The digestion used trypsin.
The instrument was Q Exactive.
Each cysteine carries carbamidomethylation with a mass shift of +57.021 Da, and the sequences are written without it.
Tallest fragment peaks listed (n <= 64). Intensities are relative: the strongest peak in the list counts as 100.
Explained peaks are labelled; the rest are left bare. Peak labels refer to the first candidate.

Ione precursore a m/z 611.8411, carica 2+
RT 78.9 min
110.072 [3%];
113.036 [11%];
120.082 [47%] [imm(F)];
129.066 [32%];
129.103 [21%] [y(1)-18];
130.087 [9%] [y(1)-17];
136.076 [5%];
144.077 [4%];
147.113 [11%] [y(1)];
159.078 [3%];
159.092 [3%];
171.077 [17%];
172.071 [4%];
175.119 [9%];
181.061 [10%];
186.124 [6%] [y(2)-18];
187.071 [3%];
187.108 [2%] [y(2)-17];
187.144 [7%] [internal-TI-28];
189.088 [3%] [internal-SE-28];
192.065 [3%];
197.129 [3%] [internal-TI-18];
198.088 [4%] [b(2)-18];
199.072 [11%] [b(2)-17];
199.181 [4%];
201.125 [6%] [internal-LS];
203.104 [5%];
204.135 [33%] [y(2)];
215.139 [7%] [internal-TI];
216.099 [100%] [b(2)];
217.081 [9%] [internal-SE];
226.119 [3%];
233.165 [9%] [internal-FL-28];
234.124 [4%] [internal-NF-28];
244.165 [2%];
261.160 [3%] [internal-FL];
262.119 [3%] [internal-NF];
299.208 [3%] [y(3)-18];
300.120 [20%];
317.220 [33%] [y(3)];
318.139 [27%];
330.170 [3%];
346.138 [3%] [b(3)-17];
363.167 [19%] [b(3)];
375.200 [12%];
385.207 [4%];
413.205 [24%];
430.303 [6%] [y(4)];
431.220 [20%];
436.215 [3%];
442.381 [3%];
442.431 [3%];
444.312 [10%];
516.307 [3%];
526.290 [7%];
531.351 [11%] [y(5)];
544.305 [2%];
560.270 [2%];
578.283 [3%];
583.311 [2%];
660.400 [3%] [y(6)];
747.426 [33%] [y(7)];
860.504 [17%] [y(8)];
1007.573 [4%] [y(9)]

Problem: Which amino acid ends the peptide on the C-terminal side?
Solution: Lysine, i.e. K.

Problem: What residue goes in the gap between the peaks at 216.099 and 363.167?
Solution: Taking the difference yields 147.068, in agreement with phenylalanine (F), residue mass 147.068.

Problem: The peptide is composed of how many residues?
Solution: It has 11 residues.

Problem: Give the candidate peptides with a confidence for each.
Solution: TNFLSETILGK
Certainty: confident

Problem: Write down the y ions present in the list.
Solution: y1, y2, y3, y4, y5, y6, y7, y8 and y9.

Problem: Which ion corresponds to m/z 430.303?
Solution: mz=430.303; ion=y(4); description=the last 4 residues (ILGK), charge 1+

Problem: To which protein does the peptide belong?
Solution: Alcohol dehydrogenase iron-type/glycerol dehydrogenase GldA domain-containing protein (HMPREF9195_00944, A0AA87NMD1, Treponema medium), residues 207 to 217.

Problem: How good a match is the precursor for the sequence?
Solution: From the calculated m/z, 611.8375, an error of +5.8 ppm follows.